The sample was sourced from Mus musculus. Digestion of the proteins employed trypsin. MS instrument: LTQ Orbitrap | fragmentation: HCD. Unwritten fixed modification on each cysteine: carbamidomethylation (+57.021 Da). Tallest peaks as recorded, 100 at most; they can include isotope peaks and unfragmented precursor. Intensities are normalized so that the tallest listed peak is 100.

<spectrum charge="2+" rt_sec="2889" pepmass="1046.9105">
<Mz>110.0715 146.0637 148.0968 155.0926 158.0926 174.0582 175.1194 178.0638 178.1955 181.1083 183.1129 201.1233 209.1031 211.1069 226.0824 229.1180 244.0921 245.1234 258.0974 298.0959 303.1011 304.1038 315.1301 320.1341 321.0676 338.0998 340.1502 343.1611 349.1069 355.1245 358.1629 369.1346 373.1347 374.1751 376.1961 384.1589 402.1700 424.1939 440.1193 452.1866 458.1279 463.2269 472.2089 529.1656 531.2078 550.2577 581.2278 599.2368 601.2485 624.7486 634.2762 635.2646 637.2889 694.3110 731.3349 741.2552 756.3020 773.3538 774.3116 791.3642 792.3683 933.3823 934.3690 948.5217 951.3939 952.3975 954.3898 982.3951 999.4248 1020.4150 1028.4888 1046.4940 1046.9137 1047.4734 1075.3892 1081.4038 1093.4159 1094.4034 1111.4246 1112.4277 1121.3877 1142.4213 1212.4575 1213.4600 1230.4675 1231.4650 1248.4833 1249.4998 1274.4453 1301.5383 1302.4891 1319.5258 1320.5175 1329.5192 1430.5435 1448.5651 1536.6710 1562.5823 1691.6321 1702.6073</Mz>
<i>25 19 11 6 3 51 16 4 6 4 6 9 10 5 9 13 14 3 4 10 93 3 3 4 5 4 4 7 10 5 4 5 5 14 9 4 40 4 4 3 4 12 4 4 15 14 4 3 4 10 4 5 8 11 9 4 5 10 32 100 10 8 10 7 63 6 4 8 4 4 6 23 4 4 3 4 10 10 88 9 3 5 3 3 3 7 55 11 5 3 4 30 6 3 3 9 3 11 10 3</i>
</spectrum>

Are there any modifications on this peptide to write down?
Yes. Reportable: acetylation on the N-terminus.

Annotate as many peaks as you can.
y9 = 791.36 | b2 = 303.10 | y11 = 1111.42 | y10 = 951.39 | y12 = 1248.48 | b1 = 174.06 | b3 = 402.17 | y13 = 1319.53 | Imm-H = 110.07 | a1 = 146.06 | y1 = 175.12 | b4 = 531.21 | internal EN = 244.09 | a3 = 374.18 | y6 = 550.26 | internal EV = 229.12 | y5 = 463.23 | y8 = 694.31 | y11-NH3 = 1094.40 | internal AH = 209.10 | y16 = 1691.63 | y9 13C = 792.37 | y10-NH3 = 934.37 | y9-H2O = 773.35 | y12^2 = 624.75 | y11-H2O = 1093.42 | internal HC = 298.10 | y11 13C = 1112.43 | internal EV-CO = 201.12 | internal EN-H2O = 226.08 | y14 = 1448.57 | y4 = 376.20 | y7 = 637.29 | y10-H2O = 933.38 | b8 = 982.40 | y12-NH3 = 1231.47 | internal VEN = 343.16 | y10 13C = 952.40 | internal EV-H2O = 211.11 | internal CC = 321.07 | internal ENE = 373.13 | internal ENE-H2O = 355.12 | internal AHC = 369.13 | b9 = 1142.42 | p^2 = 1046.91 | y13-NH3 = 1302.49 | internal AH-CO = 181.11 | internal HCC = 458.13 | b3-H2O = 384.16 | internal EVE = 358.16 | internal EVE-H2O = 340.15 | internal AHCC = 529.17 | y2-NH3 = 245.12 | y1-NH3 = 158.09 | b2 13C = 304.10 | y14-H2O = 1430.54 | internal NEAH = 452.19 | internal NEA = 315.13 | y12-H2O = 1230.47

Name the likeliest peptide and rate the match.
[Acetyl]-MEVENEAHCCPGSSSGGSR
Conf.: 99%

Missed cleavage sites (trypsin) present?
Count: 0.

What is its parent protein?
GTP-binding protein Rit2 (Rit2, P70425), residues 1 to 19.

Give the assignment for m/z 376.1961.
m/z 376.1961 is due to y4, that is, the last 4 residues (GGSR), charge 1+.